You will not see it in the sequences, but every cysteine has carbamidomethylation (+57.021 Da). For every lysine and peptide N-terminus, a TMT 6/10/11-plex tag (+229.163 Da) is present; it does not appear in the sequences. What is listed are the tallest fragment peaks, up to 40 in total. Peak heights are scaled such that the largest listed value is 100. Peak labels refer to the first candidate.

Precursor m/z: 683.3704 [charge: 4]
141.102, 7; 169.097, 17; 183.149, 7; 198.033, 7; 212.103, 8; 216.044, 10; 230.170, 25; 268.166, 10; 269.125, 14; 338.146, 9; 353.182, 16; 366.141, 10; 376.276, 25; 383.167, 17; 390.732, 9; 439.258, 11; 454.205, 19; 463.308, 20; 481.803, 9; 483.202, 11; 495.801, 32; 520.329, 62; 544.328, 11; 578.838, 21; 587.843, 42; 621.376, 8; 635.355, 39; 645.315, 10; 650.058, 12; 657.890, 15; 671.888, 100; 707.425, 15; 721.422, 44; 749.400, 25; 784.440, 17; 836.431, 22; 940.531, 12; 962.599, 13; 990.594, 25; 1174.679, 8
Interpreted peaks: 376.28 = y1 +K | 463.31 = y2 +S | 520.33 = y3 +G | 390.73 = b5^2 | 439.26 = b6^2 +P | 990.59 = b7 +L | 495.80 = b7^2 | 544.33 = b8^2 +P | 1174.68 = b9 +S | 587.84 = b9^2 | 671.89 = b11^2 +PA | 721.42 = b12^2 +V | 578.84 = b9-H2O^2 | 962.60 = a7 | 141.10 = PA-CO internal | 169.10 = PA internal | 212.10 = PGG internal | 268.17 = PAV internal | 269.13 = PGGG internal | 353.18 = PSPA internal | 383.17 = PGGGN internal | 454.21 = PGGGNA internal | 230.17 = whole tag
Ranking: {"RPAEPPLPSPAVPGGGNASNNGSK as its M+1 isotope": "90%"}
Mods: only the fixed ones
Monoisotopic mass: 2728.4662 Da
Share of listed intensity explained: 70%

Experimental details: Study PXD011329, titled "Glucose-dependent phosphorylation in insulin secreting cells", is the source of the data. Source organism: Rattus norvegicus. Experimental condition: strain: INS-1E; material: cell lysate; medium: Krebs-Ringer bicarbonate HEPES buffer; extract: TiO2 phosphopeptide-enriched; multiplexed conditions: high glucose 16.7 mM and low glucose 2.5 mM at 5, 30 and 60 min. The sample was digested using trypsin. Mass spectrometer: LTQ Orbitrap Elite.